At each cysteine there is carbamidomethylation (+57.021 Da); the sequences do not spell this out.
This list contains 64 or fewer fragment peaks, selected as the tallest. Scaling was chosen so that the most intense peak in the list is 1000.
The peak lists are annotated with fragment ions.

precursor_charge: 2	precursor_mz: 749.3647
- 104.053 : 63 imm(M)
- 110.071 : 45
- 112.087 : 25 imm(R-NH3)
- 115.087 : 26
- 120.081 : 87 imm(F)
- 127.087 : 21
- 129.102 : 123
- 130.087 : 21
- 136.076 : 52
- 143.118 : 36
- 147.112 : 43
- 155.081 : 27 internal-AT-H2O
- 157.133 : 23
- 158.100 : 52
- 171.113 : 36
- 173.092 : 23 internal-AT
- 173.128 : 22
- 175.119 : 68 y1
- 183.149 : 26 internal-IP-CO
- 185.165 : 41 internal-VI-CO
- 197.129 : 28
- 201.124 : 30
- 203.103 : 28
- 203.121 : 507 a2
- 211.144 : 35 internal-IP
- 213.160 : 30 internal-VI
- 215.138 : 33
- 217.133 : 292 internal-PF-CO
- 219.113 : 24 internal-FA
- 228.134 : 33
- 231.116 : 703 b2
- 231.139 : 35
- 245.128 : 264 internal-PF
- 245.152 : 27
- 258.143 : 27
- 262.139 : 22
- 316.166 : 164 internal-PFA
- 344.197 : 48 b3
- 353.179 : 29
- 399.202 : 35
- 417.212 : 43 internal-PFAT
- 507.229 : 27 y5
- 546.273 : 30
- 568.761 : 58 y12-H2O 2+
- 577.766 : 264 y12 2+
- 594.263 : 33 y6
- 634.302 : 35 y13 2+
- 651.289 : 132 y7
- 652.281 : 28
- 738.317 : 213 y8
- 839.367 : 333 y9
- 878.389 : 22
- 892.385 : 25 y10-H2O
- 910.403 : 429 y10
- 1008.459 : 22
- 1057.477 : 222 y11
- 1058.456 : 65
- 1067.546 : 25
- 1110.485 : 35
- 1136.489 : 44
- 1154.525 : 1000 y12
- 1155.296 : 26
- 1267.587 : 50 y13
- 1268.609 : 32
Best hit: MVIPFATSGSSGMGR (99%)
Modified residues: none
Molecular formula: C63H104N18O20S2
Monoisotopic mass: 1496.7116 Da
Mass error: +2.2 ppm
Bonds covered: 10 of 14
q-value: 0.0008
Order not shown by the fragments: M1-V2, S11-G14

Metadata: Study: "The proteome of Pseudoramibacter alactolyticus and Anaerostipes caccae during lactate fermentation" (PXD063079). Species listed for the study: Anaerostipes caccae and Pseudoramibacter alactolyticus. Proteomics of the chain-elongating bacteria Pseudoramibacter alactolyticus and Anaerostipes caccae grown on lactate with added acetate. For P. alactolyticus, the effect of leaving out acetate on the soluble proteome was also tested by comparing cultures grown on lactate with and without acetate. Protein cleavage by trypsin. How were the spectra acquired? On Q Exactive, using HCD.